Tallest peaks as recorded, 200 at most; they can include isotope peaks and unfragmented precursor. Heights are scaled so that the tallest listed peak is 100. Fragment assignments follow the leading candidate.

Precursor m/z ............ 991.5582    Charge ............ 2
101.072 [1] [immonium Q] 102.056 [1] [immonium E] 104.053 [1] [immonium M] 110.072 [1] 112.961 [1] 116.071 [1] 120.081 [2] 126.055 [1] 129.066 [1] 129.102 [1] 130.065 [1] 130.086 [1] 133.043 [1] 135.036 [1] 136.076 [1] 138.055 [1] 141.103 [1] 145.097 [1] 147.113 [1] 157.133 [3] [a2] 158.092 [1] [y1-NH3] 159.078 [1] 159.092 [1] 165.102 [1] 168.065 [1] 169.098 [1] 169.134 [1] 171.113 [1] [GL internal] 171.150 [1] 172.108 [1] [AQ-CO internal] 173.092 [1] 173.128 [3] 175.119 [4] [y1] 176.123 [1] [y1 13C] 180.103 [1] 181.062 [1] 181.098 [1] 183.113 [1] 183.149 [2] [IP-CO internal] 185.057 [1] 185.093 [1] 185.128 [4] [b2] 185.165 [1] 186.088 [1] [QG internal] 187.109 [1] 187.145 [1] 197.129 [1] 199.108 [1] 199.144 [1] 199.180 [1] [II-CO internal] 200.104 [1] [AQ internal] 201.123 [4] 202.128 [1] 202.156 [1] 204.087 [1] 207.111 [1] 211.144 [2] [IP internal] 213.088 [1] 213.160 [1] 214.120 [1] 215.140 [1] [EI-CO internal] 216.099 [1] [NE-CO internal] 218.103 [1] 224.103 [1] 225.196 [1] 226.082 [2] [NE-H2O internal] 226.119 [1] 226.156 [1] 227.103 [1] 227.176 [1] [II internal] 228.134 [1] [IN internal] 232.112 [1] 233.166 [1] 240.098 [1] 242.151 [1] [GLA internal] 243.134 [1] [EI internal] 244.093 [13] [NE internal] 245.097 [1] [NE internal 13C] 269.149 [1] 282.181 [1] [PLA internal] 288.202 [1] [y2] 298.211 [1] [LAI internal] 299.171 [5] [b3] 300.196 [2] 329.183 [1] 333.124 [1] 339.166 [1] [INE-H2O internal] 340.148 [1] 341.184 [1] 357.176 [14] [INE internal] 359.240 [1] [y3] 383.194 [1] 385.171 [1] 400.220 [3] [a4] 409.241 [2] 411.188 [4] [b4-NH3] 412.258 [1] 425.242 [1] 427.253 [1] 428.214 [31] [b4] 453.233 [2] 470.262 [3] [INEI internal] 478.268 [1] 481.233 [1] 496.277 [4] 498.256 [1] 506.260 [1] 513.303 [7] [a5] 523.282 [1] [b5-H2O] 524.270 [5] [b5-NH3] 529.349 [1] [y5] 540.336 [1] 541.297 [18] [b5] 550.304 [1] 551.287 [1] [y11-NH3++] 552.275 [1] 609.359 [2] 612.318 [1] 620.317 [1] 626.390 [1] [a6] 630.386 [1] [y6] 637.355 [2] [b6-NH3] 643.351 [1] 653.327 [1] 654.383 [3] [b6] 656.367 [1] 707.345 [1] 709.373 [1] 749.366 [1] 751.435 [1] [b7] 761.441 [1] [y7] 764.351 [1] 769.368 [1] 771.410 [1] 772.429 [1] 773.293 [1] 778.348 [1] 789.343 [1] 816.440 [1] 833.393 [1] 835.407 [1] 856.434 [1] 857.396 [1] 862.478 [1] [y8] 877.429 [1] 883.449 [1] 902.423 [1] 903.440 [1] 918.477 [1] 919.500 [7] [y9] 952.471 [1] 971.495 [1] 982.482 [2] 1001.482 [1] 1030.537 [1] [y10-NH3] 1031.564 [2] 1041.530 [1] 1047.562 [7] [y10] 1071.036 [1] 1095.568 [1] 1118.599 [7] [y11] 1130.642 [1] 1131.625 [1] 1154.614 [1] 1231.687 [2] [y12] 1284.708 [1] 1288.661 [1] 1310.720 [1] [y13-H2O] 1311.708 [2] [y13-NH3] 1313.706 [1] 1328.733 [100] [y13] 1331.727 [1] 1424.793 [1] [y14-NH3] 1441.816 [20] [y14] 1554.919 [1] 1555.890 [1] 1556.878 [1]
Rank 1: AINEIIPLAQGTMTGLAIR
Posterior probability: 99%
Also possible: none found
Modifications: none; Precursor mass error: -0.6 ppm; Intensity explained: 80%; Cleavages seen: 16 of 18; Species: Danio rerio

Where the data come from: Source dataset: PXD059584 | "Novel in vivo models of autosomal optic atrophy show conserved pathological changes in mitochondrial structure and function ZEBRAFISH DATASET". This one is from Danio rerio. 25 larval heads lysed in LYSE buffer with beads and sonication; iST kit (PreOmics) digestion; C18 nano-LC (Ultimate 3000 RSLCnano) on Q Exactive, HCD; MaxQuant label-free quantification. Conditions of this sample: material: larval heads. Digestion of the proteins employed trypsin. Instrument used: Q Exactive. Fragments with a clear isotope pattern were recalculated as singly charged ions.